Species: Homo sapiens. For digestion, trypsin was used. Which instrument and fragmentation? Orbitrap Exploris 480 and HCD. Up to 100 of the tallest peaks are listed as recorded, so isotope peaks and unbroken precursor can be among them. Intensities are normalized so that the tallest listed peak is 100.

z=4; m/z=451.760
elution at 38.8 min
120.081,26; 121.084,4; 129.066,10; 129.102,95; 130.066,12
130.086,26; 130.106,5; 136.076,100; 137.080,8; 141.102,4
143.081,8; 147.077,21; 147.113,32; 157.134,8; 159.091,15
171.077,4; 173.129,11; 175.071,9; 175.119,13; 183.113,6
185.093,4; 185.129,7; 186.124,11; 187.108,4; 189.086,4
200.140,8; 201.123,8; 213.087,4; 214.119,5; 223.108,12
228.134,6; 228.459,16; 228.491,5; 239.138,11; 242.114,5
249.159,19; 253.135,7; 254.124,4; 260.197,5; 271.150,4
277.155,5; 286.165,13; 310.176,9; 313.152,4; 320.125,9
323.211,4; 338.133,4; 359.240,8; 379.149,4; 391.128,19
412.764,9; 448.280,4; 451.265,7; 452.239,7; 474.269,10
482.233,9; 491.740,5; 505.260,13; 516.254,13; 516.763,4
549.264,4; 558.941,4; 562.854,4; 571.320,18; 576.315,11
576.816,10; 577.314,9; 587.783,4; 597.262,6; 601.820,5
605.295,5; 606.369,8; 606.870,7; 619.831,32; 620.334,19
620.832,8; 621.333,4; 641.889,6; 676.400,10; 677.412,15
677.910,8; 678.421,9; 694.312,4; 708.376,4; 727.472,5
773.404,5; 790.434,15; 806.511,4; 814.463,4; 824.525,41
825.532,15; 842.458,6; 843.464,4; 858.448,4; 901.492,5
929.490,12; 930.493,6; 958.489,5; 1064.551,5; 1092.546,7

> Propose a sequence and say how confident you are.
SSYIAASTAKPPKEILK, 99%

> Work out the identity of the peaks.
y1-H2O 129.10; y1-NH3 130.09; y1-H2O M+1 130.11; immonium Y 136.08; immonium Y M+1 137.08; a2 147.08; y1 147.11; b2 175.07; y2 260.20; b3-H2O 320.13; b3 338.13; y7^2+ 412.76; y10^2+ 562.85; y11^2+ 606.37; y11^2+ M+1 606.87; y12^2+ 641.89; y13^2+ 677.41; y13^2+ M+1 677.91; int. PPKEIL 678.42; y6 727.47; y7-H2O 806.51; y7 824.53; y7 M+1 825.53